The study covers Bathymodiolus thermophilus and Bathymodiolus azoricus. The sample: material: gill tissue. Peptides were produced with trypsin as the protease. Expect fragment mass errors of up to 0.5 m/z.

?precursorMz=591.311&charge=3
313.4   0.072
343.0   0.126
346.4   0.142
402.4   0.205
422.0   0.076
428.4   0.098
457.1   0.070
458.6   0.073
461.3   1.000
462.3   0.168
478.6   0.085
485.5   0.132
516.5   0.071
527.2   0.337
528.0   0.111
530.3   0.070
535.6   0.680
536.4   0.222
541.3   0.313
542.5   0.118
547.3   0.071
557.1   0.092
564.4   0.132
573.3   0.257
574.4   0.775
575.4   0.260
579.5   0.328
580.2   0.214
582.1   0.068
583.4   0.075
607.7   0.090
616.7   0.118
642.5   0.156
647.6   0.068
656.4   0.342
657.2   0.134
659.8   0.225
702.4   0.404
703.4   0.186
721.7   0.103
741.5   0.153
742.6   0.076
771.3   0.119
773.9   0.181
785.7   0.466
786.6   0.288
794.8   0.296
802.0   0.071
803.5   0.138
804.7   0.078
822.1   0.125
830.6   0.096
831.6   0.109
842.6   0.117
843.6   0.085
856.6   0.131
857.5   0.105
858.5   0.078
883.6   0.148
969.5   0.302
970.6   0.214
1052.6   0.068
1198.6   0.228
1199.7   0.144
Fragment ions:
461.3,y4
574.4,y5 +I
702.4,y6 +Q
803.5,y7 +T
402.4,y7++
516.5,y9++ +DL
573.3,y10++ +L
794.8,y15++
313.4,b4
541.3,b6 +DL
741.5,b8 +SL
856.6,b9 +D
969.5,b10 +L
485.5,b10++
535.6,b11++ +T
1198.6,b12 +Q
656.4,b13++ +I
1052.6,b11-H2O
647.6,b13-H2O++
462.3,y4 isotope
542.5,b6 isotope
575.4,y5 isotope
703.4,y6 isotope
742.6,b8 isotope
804.7,y7 isotope
970.6,b10 isotope
1199.7,b12 isotope
Ranking: {"LAGADLSLDLTQIDNGR": "99%"}
Modifications: none | Chemical formula: C74H126N22O28 | Share of listed intensity explained: 57% | Cleavages seen: 10 of 16 | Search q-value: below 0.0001 | Measured neutral mass: 1770.911 Da | Order not shown by the fragments: L1-A2, G3-A4, D5-L6, D14-R17